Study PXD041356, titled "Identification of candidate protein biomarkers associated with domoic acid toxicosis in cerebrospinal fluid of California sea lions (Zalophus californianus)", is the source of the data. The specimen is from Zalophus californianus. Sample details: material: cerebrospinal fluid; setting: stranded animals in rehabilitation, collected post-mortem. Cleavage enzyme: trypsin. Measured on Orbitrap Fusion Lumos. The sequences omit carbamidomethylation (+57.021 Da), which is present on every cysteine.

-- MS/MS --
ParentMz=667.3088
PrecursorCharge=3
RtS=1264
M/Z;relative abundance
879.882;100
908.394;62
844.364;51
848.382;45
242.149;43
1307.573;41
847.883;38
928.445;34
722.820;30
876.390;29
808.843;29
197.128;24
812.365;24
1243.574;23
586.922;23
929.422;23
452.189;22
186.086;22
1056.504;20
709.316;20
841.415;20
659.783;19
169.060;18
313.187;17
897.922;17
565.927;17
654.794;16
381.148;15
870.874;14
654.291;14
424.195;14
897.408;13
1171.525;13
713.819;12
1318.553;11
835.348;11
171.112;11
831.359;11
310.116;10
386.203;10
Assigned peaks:
mz,ion
879.88,y16++
844.36,y15++
848.38,y16-CH4SO++ isotope
242.15,b3+
1307.57,y11+
847.88,y16-CH4SO++
722.82,y12++
808.84,y14++
812.37,y15-CH4SO++
1243.57,y11-CH4SO+
586.92,y16+++
929.42,y17++
313.19,b4+
654.79,y11++ isotope
381.15,internal AGDH
870.87,y16-H2O++
654.29,y11++
713.82,y12-H2O++
310.12,internal GDH
386.20,y3-H2O+
Peptide: AAVAAGDHPADTEM[Oxidation]KDEQK (very likely)
Precursor mass error: +4.6 ppm
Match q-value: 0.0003
From protein: peptidylprolyl isomerase (FKBP4, A0A6J2CYV9)
Neutral mass: 1998.905 Da